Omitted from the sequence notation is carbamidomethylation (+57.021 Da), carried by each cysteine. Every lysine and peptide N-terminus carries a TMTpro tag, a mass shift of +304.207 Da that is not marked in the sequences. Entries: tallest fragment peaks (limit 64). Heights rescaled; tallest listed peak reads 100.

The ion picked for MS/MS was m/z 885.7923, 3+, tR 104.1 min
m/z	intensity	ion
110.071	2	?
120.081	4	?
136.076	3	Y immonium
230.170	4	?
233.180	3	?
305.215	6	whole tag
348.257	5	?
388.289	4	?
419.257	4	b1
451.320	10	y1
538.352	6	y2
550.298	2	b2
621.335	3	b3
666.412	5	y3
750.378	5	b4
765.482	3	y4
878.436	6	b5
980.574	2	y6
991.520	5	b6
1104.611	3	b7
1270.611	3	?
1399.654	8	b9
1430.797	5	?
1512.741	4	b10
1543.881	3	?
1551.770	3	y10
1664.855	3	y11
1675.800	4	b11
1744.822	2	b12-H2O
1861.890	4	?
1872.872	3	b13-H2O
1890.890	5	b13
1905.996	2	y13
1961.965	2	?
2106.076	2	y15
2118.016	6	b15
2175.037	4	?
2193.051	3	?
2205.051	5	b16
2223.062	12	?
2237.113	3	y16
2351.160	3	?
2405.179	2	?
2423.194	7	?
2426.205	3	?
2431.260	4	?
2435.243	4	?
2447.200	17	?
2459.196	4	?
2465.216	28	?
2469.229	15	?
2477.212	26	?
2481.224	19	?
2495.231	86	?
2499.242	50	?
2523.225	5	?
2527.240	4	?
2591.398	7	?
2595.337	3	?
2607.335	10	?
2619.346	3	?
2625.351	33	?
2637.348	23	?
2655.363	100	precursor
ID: NMAEQIIQEIYSQVQSK and a calcium ion in place of two protons (+37.947 Da), position not fixed by the fragments - 0.90
Protein: Transketolase (Tkt, P50137)
Protein positions: 265-281
Neutral mass: 2654.355 Da

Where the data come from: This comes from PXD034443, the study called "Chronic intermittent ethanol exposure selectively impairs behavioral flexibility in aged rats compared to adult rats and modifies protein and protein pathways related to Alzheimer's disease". Sample from Rattus norvegicus. enzyme=trypsin. The peptides were measured on Q Exactive HF.